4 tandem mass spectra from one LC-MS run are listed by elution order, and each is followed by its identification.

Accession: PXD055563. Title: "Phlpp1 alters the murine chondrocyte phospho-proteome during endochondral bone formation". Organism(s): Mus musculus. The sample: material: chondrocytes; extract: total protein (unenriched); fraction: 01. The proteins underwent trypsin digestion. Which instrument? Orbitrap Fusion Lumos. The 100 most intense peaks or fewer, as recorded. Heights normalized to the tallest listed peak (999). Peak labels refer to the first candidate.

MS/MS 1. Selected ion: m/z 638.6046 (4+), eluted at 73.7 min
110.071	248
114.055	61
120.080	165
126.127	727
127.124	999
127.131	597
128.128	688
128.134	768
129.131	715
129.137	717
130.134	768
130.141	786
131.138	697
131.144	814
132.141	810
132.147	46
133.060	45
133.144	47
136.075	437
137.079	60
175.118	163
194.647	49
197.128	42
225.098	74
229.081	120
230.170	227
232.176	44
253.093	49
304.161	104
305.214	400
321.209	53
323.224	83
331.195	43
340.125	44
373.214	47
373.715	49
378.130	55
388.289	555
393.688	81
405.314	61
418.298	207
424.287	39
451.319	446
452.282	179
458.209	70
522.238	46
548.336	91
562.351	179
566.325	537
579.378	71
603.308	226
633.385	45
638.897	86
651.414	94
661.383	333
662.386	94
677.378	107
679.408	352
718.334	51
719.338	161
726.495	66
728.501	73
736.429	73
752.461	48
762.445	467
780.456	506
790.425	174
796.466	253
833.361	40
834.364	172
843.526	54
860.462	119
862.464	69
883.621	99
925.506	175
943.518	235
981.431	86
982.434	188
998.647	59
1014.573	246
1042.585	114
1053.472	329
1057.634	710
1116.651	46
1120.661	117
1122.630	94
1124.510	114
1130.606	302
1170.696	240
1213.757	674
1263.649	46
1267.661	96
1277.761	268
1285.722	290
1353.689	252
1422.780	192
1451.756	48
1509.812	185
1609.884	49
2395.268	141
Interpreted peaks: 110.071 imm(H), 120.080 imm(F), 126.127 tag reporter, 127.124 tag reporter, 127.131 tag reporter, 128.128 tag reporter, 128.134 tag reporter, 129.131 tag reporter, 129.137 tag reporter, 130.134 tag reporter, 130.141 tag reporter, 131.138 tag reporter, 131.144 tag reporter, 132.141 tag reporter, 132.147 tag reporter, 133.144 tag reporter, 136.075 imm(Y), 137.079 imm(Y) isotope, 305.214 whole tag, 340.125 internal SHD, 424.287 a1, 451.319 y1, 452.282 b1, 548.336 y4-18^2+, 566.325 b2, 651.414 a3, 679.408 b3, 752.461 a4, 762.445 b4-18, 780.456 b4, 883.621 y2, 925.506 b5-18, 943.518 b5, 998.647 y3, 1042.585 b6, 1170.696 y5, 1285.722 y6, 1422.780 y7, 1509.812 y8
Candidate peptides: {"[+304.2071]-FNLTYVSHDGDDK[+304.2071]K[+304.2071]": "confident, 99%"}
Chemical formula: C96[13C]21H182N22[15N]6O34
Theoretical neutral mass: 2550.3900 Da
Precursor error: -0.3 ppm
Bonds covered: 12 of 13
Organism: Mus musculus
Neutral mass: 2550.389 Da

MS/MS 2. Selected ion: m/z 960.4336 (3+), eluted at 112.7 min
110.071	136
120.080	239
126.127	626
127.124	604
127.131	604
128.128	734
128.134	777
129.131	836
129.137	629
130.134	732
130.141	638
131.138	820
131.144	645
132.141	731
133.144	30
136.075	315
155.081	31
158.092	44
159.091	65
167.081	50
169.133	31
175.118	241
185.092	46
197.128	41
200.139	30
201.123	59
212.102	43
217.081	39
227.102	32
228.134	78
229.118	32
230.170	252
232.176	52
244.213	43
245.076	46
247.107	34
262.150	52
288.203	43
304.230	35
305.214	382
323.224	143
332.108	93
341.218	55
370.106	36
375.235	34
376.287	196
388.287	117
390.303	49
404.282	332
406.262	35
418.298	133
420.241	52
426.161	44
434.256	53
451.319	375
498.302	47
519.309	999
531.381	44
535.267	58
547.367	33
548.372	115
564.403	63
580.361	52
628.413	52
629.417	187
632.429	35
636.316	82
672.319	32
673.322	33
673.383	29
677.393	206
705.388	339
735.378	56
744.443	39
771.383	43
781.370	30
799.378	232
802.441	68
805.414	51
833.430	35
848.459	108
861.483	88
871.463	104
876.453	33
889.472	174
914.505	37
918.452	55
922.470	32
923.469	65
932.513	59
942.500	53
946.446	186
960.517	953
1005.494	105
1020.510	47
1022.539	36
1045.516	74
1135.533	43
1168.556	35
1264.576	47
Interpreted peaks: 120.080 imm(F), 126.127 tag reporter, 127.124 tag reporter, 127.131 tag reporter, 128.128 tag reporter, 128.134 tag reporter, 129.131 tag reporter, 129.137 tag reporter, 130.134 tag reporter, 130.141 tag reporter, 131.138 tag reporter, 131.144 tag reporter, 132.141 tag reporter, 133.144 tag reporter, 136.075 imm(Y), 158.092 y1-17, 159.091 imm(W), 175.118 y1, 262.150 y2, 305.214 whole tag, 375.235 y3, 420.241 b1, 535.267 b2, 636.316 b3, 735.378 y6, 771.383 a4, 781.370 b4-18, 799.378 b4, 848.459 y7, 918.452 a5, 946.446 b5, 1020.510 y9, 1045.516 b6, 1135.533 y10, 1264.576 y11
Candidate peptides: {"[+304.2071]-DDTYFVYDEYEDGDLSSWISR": "confident, 99%"}
Chemical formula: C123[13C]7H180N26[15N]2O46
Theoretical neutral mass: 2878.2782 Da
Precursor error: +0.3 ppm
Bonds covered: 14 of 20
Organism: Mus musculus
Neutral mass: 2878.279 Da

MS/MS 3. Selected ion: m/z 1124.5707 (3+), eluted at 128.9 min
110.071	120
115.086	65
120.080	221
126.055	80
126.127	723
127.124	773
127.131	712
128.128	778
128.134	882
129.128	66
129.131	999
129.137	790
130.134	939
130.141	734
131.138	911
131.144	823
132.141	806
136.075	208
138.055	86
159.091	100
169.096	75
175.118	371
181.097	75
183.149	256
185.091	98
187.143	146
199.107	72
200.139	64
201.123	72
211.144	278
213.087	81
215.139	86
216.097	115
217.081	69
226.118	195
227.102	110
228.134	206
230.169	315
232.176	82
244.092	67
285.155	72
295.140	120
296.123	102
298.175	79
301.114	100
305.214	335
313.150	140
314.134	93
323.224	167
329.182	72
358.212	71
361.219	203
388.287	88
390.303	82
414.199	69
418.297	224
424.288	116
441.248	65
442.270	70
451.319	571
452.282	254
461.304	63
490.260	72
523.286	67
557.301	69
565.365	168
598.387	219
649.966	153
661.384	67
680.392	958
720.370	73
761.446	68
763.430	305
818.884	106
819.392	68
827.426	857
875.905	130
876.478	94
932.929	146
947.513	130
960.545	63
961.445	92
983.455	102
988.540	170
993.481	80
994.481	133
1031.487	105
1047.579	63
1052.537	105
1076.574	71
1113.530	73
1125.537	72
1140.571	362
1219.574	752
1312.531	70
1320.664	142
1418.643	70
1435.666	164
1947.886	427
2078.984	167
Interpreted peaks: 120.080 imm(F), 126.127 tag reporter, 127.124 tag reporter, 127.131 tag reporter, 128.128 tag reporter, 128.134 tag reporter, 129.128 tag reporter, 129.131 tag reporter, 129.137 tag reporter, 130.134 tag reporter, 130.141 tag reporter, 131.138 tag reporter, 131.144 tag reporter, 132.141 tag reporter, 159.091 imm(W), 175.118 y1, 295.140 internal PQS-18, 296.123 internal PES-18, 298.175 internal SPL, 305.214 whole tag, 313.150 internal PQS, 314.134 internal PES, 329.182 internal TLN, 358.212 internal PLF, 361.219 y3, 424.288 a1, 452.282 b1, 490.260 y4, 523.286 internal PQSPL, 565.365 b2, 680.392 b3, 720.370 y6, 763.430 b4-64, 827.426 b4, 988.540 b6-64, 993.481 y8, 1052.537 b6, 1219.574 y10
Candidate peptides: {"[+304.2071]-FLDM[+15.9949]PQSPLFTLNLNTPESWMVESVR": "probable, 90%"}
Chemical formula: C146[13C]7H236N34[15N]2O45S2
Theoretical neutral mass: 3370.6902 Da
Precursor error: +0.0 ppm
Bonds covered: 11 of 25
Organism: Mus musculus
Neutral mass: 3370.690 Da

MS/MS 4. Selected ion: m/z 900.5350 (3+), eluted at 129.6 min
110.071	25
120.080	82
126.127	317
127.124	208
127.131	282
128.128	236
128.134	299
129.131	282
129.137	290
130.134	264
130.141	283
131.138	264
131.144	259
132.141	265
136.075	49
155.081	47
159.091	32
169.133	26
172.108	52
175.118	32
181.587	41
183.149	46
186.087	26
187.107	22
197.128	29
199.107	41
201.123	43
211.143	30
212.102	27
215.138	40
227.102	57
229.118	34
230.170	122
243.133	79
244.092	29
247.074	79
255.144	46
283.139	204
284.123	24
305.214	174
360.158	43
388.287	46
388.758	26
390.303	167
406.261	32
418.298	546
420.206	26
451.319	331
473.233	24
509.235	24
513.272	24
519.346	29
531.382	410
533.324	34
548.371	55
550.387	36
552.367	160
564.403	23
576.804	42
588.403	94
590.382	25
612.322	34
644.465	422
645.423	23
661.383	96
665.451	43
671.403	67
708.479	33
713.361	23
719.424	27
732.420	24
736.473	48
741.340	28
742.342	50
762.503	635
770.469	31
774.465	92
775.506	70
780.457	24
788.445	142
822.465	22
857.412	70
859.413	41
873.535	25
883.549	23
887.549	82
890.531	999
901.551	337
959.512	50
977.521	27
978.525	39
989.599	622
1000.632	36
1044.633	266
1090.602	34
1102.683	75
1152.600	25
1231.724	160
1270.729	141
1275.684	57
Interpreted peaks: 126.127 tag reporter, 127.124 tag reporter, 127.131 tag reporter, 128.128 tag reporter, 128.134 tag reporter, 129.131 tag reporter, 129.137 tag reporter, 130.134 tag reporter, 130.141 tag reporter, 131.138 tag reporter, 131.144 tag reporter, 132.141 tag reporter, 155.081 internal PG, 169.133 internal VP-28, 183.149 internal PL-28, 186.087 internal GQ, 197.128 internal VP, 199.107 internal PE-28, 201.123 internal EV-28, 211.143 internal PL, 215.138 internal LT, 227.102 internal PE, 229.118 internal EV, 243.133 internal IE, 247.074 internal MD, 283.139 internal PGQ, 284.123 internal EPG, 305.214 whole tag, 360.158 internal IMD, 390.303 a1, 418.298 b1, 451.319 y1, 509.235 internal PEPGQ, 531.382 b2, 552.367 y2, 644.465 b3, 665.451 y3, 762.503 y4, 775.506 b4, 873.535 y5-17, 890.531 b5, 989.599 b6, 1044.633 y7, 1102.683 b7, 1231.724 b8, 1270.729 y9
Candidate peptides: {"[+304.2071]-ILIMDVIEVVPEPGQPLTK[+304.2071]": "confident, 99%"}
Chemical formula: C112[13C]14H213N23[15N]4O34S
Theoretical neutral mass: 2698.5840 Da
Precursor error: -0.3 ppm
Bonds covered: 14 of 18
Organism: Mus musculus
Neutral mass: 2698.583 Da
Apparently also in the isolation window: [+304.2071]-LDQILLNGNNITMLVPGGEGPEV, 3+, precursor 899.82. Ions: 533.324 b2, 661.383 b3, 741.340 y8, 774.465 b4, 887.549 b5, 1000.632 b6